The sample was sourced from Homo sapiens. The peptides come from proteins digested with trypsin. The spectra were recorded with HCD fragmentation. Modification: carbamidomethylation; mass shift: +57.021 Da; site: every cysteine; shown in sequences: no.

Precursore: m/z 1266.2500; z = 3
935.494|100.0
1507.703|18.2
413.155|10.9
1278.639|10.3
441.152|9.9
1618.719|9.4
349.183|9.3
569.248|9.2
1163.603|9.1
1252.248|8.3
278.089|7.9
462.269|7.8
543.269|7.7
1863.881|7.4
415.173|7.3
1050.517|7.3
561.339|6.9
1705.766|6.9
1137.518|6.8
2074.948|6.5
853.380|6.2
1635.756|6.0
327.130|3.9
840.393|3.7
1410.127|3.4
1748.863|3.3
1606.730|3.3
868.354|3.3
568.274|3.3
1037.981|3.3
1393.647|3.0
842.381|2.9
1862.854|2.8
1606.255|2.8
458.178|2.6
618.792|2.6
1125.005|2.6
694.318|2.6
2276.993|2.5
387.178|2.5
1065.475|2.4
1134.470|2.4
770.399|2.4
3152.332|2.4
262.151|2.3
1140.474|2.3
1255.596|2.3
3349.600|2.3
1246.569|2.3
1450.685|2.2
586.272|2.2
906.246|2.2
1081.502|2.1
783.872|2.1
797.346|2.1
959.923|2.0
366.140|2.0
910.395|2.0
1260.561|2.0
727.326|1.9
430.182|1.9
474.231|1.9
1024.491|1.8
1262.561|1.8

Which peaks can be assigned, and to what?
262.151: y2
349.183: y3
462.269: y4
561.339: y5
935.494: y8
1050.517: y9
1163.603: y10
1278.639: y11
1393.647: y12
1450.685: y13
1507.703: y14
1635.756: y15
1748.863: y16
1862.854: y17
2074.948: y19
1037.981: y19^2
1606.255: y29^2
458.178: b4
586.272: b5
1081.502: b19^2
1618.719: b29^2
568.274: b5-H2O
569.248: b5-NH3
868.354: b8-NH3
1134.470: b10-NH3
1262.561: b11-NH3
1705.766: b15-NH3
853.380: b15-NH3^2
430.182: a4
1260.561: precursor-NH3^3
327.130: int NPD
474.231: int PNYV
694.318: int PSDEHK

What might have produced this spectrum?
- [+43.0058]-HGGYKPSDEHKTDLNPDNLQGGDDLDPNYVLSSR (confidence 0.99)

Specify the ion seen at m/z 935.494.
At m/z 935.494: y8, corresponding to the last 8 residues (PNYVLSSR), charge 1+.

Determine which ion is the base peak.
What appears at m/z 935.494 is y8, namely the last 8 residues (PNYVLSSR), charge 1+.

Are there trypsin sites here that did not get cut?
The number of missed sites is 1: after K11.